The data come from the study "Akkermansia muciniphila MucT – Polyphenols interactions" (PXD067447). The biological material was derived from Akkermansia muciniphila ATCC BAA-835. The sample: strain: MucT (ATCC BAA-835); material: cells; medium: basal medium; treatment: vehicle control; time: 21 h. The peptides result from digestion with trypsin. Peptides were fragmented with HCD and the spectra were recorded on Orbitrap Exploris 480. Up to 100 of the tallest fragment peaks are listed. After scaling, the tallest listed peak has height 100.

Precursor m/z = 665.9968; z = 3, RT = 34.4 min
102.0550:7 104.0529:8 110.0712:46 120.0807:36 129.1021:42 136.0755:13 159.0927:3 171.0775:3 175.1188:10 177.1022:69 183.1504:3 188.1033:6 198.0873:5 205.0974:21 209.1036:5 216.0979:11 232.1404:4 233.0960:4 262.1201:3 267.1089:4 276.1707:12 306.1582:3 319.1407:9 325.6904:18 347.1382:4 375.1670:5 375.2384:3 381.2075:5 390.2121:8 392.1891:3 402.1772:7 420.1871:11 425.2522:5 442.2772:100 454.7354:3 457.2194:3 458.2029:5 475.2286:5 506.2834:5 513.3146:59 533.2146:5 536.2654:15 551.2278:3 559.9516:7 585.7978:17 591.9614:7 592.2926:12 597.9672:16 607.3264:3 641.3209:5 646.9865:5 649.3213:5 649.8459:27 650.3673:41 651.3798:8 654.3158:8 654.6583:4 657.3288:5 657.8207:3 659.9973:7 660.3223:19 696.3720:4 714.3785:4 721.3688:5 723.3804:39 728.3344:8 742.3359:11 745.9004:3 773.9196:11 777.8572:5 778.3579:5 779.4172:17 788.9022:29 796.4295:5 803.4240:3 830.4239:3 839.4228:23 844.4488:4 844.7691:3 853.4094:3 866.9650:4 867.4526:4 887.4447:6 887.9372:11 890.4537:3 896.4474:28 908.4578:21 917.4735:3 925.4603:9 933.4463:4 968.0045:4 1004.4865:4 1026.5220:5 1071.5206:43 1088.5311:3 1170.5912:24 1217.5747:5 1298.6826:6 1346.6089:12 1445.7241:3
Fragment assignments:
m/z 175.1188: y1 +R
m/z 232.1404: y2 +G
m/z 442.2772: y4 +PL
m/z 513.3146: y5 +A
m/z 650.3673: y6 +H
m/z 325.6904: y6++
m/z 779.4172: y7 +E
m/z 390.2121: y7++
m/z 908.4578: y8 +E
m/z 454.7354: y8++
m/z 1071.5206: y9 +Y
m/z 536.2654: y9++
m/z 1170.5912: y10 +V
m/z 585.7978: y10++
m/z 1298.6826: y11 +K
m/z 649.8459: y11++
m/z 723.3804: y12++ +F
m/z 788.9022: y13++ +M
m/z 839.4228: y14++ +T
m/z 559.9516: y14+++
m/z 896.4474: y15++ +N
m/z 597.9672: y15+++
m/z 646.9865: y16+++ +F
m/z 205.0974: b2 +GF
m/z 319.1407: b3 +N
m/z 420.1871: b4 +T
m/z 551.2278: b5 +M
m/z 925.4603: b8 +FKV
m/z 1088.5311: b9 +Y
m/z 1217.5747: b10 +E
m/z 1346.6089: b11 +E
m/z 742.3359: b12++ +H
m/z 777.8572: b13++ +A
m/z 425.2522: y4-NH3
m/z 381.2075: y7-H2O++
m/z 890.4537: y8-H2O
m/z 714.3785: y12-H2O++
m/z 830.4239: y14-H2O++
m/z 887.4447: y15-H2O++
m/z 887.9372: y15-NH3++
m/z 402.1772: b4-H2O
m/z 533.2146: b5-H2O
m/z 177.1022: a2
m/z 659.9973: precursor-H2O+++
m/z 660.3223: precursor-NH3+++
m/z 188.1033: int(NT-CO)
m/z 198.0873: int(NT-H2O)
m/z 209.1036: int(HA)
m/z 216.0979: int(NT)
m/z 233.0960: int(TM)
m/z 262.1201: int(FN)
m/z 267.1089: int(EH)
m/z 276.1707: int(FK)
m/z 306.1582: int(HAP)
m/z 347.1382: int(NTM)
m/z 375.2384: int(FKV)
m/z 506.2834: int(MFKV)
m/z 102.0550: immonium E
m/z 104.0529: immonium M
m/z 110.0712: immonium H
m/z 120.0807: immonium F
m/z 136.0755: immonium Y
m/z 778.3579: b13++ isotope
Best match: GFNTMFKVYEEHAPLGR
Est. probability: 0.99
Modifications: none
Theoretical neutral mass: 1994.9673 Da
Share of listed intensity explained: 82%
Species: Akkermansia muciniphila
Termini: one end was not made by the enzyme